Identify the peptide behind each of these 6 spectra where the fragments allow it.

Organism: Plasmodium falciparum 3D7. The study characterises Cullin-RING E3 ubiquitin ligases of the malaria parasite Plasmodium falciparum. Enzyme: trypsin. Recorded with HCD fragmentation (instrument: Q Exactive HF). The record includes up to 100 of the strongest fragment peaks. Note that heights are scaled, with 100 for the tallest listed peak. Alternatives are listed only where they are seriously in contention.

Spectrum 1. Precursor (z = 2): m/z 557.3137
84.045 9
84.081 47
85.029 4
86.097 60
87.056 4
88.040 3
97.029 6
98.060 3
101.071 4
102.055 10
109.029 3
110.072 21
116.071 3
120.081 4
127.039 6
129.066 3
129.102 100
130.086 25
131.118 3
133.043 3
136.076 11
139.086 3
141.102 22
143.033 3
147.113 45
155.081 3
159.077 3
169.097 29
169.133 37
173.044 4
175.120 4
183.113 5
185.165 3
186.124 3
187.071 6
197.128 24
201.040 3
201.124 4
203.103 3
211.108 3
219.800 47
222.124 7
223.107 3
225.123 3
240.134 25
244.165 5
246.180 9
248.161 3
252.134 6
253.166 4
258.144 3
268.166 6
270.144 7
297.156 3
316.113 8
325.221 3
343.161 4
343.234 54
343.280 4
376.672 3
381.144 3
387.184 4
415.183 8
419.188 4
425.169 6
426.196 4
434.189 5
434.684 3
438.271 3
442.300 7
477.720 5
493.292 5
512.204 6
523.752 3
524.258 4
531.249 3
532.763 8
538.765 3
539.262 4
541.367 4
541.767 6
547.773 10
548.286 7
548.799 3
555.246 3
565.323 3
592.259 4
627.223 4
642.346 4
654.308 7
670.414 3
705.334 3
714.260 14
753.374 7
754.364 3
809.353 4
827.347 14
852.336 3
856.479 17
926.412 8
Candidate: EKGEEVVPVK
Match confidence: near certain
Monoisotopic mass: 1112.6077 Da
Species: Plasmodium falciparum
Peak labels: 147.11 (y1); 246.18 (y2); 343.23 (y3); 442.30 (y4); 541.37 (y5); 670.41 (y6); 856.48 (y8); 258.14 (b2); 129.10 (y1-H2O); 130.09 (y1-NH3); 325.22 (y3-H2O); 240.13 (b2-H2O); 297.16 (b3-H2O); 426.20 (b4-H2O); 555.25 (b5-H2O); 654.31 (b6-H2O); 753.37 (b7-H2O); 754.36 (b7-NH3); 102.06 (a1); 548.80 (p-NH3^2+); 316.11 (int GEE); 415.18 (int GEEV); 84.05 (immonium E-H2O); 84.08 (immonium K-NH3)

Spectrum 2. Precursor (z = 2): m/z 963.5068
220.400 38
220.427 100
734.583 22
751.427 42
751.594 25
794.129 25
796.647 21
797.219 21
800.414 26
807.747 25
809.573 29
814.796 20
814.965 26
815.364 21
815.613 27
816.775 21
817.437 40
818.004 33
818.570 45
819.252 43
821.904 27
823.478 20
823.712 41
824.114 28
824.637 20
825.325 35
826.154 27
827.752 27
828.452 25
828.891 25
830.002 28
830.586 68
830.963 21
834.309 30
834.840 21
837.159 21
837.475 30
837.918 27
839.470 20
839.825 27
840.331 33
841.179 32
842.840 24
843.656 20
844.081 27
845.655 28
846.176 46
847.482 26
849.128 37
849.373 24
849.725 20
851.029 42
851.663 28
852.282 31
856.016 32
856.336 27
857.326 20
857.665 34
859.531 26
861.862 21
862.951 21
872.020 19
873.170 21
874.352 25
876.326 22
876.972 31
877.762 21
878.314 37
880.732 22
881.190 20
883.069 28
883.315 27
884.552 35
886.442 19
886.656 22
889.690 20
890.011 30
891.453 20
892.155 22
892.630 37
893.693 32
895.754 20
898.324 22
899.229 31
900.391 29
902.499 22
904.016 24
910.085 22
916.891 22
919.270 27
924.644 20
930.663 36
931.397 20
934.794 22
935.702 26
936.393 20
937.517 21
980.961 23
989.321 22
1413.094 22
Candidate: none found

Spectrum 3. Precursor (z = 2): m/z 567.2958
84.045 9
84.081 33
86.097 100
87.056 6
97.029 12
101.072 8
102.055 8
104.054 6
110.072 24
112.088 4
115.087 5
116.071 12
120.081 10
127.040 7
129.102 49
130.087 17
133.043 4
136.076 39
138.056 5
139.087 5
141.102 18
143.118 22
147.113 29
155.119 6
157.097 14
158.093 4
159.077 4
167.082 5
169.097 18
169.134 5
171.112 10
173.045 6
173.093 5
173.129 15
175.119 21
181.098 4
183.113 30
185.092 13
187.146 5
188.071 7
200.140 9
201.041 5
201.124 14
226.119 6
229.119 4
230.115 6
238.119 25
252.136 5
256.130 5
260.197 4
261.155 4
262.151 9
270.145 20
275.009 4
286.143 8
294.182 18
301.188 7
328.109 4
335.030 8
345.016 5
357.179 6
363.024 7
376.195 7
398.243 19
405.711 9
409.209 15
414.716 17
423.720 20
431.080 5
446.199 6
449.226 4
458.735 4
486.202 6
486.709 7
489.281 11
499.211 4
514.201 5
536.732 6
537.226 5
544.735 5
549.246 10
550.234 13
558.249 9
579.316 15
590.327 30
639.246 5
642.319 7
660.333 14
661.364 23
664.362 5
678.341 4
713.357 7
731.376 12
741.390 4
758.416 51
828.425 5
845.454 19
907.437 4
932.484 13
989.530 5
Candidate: no peptide assigned

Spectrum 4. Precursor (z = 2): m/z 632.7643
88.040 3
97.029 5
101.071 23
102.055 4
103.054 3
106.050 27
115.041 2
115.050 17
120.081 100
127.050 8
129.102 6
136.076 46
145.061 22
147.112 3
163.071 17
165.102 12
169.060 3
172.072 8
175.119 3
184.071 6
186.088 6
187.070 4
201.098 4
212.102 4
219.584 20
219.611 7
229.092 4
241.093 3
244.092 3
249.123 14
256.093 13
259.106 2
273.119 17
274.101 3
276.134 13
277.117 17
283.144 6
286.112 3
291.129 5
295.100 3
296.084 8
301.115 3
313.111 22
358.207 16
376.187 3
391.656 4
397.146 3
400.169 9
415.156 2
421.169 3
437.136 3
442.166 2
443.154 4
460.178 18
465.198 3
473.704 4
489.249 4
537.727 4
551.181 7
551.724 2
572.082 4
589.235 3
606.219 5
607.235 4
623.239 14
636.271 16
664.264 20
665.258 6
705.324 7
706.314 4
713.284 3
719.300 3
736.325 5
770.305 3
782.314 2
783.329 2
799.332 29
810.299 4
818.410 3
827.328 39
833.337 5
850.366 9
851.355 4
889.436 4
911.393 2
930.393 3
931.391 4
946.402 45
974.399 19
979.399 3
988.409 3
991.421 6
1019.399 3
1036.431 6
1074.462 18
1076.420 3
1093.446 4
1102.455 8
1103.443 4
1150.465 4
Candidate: GNGGQGC[+57.0215]TSSDPK
Match confidence: toss-up
Peak labels: 147.11 (y1); 851.36 (y8); 979.40 (y9); 1036.43 (y10); 1093.45 (y11); 172.07 (b2); 229.09 (b3); 286.11 (b4); 129.10 (y1-H2O); 833.34 (y8-H2O); 1019.40 (y10-NH3); 1076.42 (y11-NH3); 397.15 (b5-NH3); 201.10 (a3); 88.04 (immonium D); 101.07 (immonium Q)

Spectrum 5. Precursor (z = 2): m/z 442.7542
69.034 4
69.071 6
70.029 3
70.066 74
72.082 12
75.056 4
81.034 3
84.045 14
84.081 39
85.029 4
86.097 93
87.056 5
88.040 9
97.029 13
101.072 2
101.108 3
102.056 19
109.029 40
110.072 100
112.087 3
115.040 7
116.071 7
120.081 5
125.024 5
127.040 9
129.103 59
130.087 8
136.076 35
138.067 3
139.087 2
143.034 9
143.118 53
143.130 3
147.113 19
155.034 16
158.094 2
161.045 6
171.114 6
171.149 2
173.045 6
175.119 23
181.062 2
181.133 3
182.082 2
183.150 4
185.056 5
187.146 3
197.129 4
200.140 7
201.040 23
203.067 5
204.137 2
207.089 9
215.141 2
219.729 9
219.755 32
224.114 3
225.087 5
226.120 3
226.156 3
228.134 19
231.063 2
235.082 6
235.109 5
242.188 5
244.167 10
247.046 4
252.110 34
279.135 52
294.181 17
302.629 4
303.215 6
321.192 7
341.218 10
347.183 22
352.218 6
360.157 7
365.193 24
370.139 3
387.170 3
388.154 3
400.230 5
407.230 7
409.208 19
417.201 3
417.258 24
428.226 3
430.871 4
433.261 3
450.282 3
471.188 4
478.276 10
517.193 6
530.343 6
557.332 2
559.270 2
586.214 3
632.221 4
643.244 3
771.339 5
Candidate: INHIYPK
Match confidence: long shot
Peak labels: 147.11 (y1); 244.17 (y2); 407.23 (y3); 228.13 (b2); 365.19 (b3); 478.28 (b4); 129.10 (y1-H2O); 130.09 (y1-NH3); 226.16 (y2-H2O); 347.18 (b3-H2O); 200.14 (a2); 450.28 (a4); 70.07 (immonium P); 84.08 (immonium K-NH3); 86.10 (immonium L/I); 87.06 (immonium N); 101.11 (immonium K); 110.07 (immonium H); 136.08 (immonium Y)

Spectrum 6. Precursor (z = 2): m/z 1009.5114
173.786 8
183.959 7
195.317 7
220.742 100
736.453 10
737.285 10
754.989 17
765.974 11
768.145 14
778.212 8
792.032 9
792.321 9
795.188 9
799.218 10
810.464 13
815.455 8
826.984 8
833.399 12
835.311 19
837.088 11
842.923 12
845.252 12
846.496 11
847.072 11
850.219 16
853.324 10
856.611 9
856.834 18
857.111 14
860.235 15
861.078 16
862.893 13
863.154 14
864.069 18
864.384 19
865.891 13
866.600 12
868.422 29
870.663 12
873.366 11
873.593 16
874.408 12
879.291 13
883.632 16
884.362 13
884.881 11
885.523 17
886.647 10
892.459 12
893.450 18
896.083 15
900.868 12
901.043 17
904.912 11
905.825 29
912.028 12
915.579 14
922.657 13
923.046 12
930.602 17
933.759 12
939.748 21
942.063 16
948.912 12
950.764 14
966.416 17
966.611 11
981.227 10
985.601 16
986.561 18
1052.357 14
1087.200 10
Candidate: no reliable match